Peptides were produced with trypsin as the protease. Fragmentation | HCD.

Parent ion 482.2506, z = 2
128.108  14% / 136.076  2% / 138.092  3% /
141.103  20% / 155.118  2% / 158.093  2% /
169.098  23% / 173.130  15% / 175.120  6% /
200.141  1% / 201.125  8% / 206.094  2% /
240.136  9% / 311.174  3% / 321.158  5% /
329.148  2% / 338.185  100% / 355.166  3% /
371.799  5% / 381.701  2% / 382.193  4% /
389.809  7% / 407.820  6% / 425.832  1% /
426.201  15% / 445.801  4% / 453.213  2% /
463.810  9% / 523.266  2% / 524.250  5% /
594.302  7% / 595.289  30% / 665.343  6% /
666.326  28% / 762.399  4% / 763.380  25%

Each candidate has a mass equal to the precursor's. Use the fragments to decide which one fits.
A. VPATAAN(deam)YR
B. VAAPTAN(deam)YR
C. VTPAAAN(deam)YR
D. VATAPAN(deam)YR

The peptide is VTPAAAN(deam)YR (C). Matched b and y ions per candidate: 5 for A, 4 for B, 9 for C and 4 for D.

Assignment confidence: 99%
Annotation: imm. Y (136.076); internal PA-CO (141.103); y1-NH3 (158.093); internal PA (169.098); a2 (173.130); y1 (175.120); b2 (201.125); internal PAA (240.136); internal PAAA (311.174); y2-NH3 (321.158); internal AAAN(deam) (329.148); y2 (338.185); y7^2 (382.193); internal PAAAN(deam) (426.201); y3 (453.213); y4 (524.250); y5 (595.289); y6 (666.326); y7 (763.380)